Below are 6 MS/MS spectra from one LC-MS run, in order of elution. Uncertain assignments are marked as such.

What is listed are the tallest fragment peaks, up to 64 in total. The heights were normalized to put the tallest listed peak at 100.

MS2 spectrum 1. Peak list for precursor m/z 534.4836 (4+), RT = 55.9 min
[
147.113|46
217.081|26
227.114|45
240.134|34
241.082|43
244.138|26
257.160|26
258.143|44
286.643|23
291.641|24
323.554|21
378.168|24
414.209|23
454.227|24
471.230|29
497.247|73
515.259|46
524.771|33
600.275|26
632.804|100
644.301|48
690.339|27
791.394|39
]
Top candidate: SRTS[Phospho]TEESEEKTSNDVQK
P(correct): 50%
Runners-up: SRT[Phospho]STEESEEKTSNDVQK (prob. 30%); SRTST[Phospho]EESEEKTSNDVQK (prob. 10%); S[Phospho]RTSTEESEEKTSNDVQK (prob. 5%)
Localization is not certain.
Fragment assignments (best match): [(147.113, "y1"), (217.081, "int. ES"), (227.114, "b2-NH3"), (244.138, "b2"), (257.160, "y2-H2O"), (258.143, "y2-NH3"), (414.209, "b4-H3PO4"), (515.259, "b5-H3PO4"), (524.771, "y9 2+"), (632.804, "y11 2+"), (644.301, "b6-H3PO4"), (690.339, "y6"), (791.394, "y7")]

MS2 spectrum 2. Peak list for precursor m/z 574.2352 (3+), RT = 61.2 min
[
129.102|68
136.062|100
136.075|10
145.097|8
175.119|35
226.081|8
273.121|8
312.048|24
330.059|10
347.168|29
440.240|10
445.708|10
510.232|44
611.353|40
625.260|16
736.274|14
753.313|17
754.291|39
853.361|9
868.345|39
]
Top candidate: SRS[Phospho]QTNVDQDYGDR
P(correct): 55%
Runners-up: S[Phospho]RSQTNVDQDYGDR (prob. 30%); SRSQT[Phospho]NVDQDYGDR (prob. 10%)
Localization is not certain.
Fragment assignments (best match): [(136.075, "immonium Y"), (175.119, "y1"), (273.121, "y2-NH3"), (347.168, "y3"), (510.232, "y4"), (625.260, "y5"), (736.274, "b6-H2O"), (753.313, "y6"), (754.291, "b6"), (853.361, "b7"), (868.345, "y7")]

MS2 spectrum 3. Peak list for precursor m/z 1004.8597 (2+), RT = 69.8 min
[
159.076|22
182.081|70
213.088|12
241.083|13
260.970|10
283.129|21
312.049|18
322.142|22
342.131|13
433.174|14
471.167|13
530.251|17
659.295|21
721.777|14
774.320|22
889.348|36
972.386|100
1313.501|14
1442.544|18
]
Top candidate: C[Carbamidomethyl]RVNEDDT[Phospho]PDEEEGTY
P(correct): 99%
Modified residues: carbamidomethylation on C1 and phosphorylation on T8
Theoretical neutral mass: 2007.7041 Da
Backbone bonds with an ion: 6 of 15
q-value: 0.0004
Residues the ladder does not order: C1-N4, T8-G14
Fragment assignments: [(159.076, "int. GT"), (182.081, "y1"), (213.088, "int. PD"), (283.129, "y2"), (322.142, "y3-H2O"), (342.131, "int. PDE"), (530.251, "b4"), (659.295, "b5"), (721.777, "b12-H3PO4 2+"), (774.320, "b6"), (889.348, "b7"), (972.386, "b8-H3PO4"), (1313.501, "b11-H3PO4"), (1442.544, "b12-H3PO4")]

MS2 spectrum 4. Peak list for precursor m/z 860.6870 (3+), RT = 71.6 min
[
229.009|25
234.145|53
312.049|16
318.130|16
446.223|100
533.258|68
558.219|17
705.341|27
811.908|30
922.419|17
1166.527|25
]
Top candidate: GAGDAADSSATTES[Phospho]LGTSSETASPDSK
P(correct): 20%
Runners-up: GAGDAADSS[Phospho]ATTESLGTSSETASPDSK (prob. 10%); GAGDAADS[Phospho]SATTESLGTSSETASPDSK (prob. 10%); GAGDAADSSAT[Phospho]TESLGTSSETASPDSK (prob. 5%)
Localization is not certain.
Fragment assignments (best match): [(234.145, "y2"), (318.130, "int. SET"), (446.223, "y4"), (533.258, "y5"), (558.219, "b7"), (705.341, "y7"), (1166.527, "y12")]

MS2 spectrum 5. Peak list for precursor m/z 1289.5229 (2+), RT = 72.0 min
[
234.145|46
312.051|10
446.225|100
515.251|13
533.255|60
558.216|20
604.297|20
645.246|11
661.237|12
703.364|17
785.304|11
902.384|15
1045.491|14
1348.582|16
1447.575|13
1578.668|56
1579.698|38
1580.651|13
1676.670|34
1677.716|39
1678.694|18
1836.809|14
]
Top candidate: GAGDAADSSAVTESSESAS[Phospho]DVASPDSK
P(correct): 45%
Runners-up: GAGDAADSSAVTESSES[Phospho]ASDVASPDSK (prob. 35%); GAGDAADSSAVTESS[Phospho]ESASDVASPDSK (prob. 5%)
Localization is not certain.
Fragment assignments (best match): [(234.145, "y2"), (446.225, "y4"), (515.251, "y5-H2O"), (533.255, "y5"), (558.216, "b7"), (604.297, "y6"), (645.246, "b8"), (703.364, "y7"), (785.304, "b10-H2O"), (902.384, "b11"), (1045.491, "y11-H3PO4"), (1348.582, "y14-H3PO4"), (1578.668, "y16-H3PO4"), (1676.670, "y16")]

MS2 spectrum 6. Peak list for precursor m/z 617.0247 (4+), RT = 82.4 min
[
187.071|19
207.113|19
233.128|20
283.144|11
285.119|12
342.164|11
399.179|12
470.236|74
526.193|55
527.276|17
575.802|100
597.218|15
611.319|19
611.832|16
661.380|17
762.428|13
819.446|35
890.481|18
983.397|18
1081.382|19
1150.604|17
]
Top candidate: RTET[Phospho]PDDGEYAPYAGTGPGFRK
P(correct): 75%
Runners-up: RT[Phospho]ETPDDGEYAPYAGTGPGFRK (prob. 15%)
Localization is not certain.
Fragment assignments (best match): [(187.071, "int. GE"), (399.179, "b7-H3PO4 2+"), (470.236, "b4-H3PO4"), (527.276, "y10 2+"), (575.802, "y11 2+"), (611.319, "y12 2+"), (661.380, "y6"), (762.428, "y7"), (819.446, "y8"), (890.481, "y9"), (983.397, "b9-H3PO4"), (1081.382, "b9"), (1150.604, "y11")]

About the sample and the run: Species sampled: Caenorhabditis elegans. Young adult worms sonicated in PTS buffer; biotinylated proteins enriched on streptavidin agarose; reduced, alkylated, trypsin digested, detergent removed, C18 desalted. Sample details: material: whole animals, neuronal proteins labelled by TurboID; genotype: pkc-1(nj3) loss of function; pan-neuronal TurboID; time: young adult; extract: streptavidin-enriched proteins, phosphopeptides. The peptides result from digestion with trypsin. Setup: Q Exactive HF, HCD.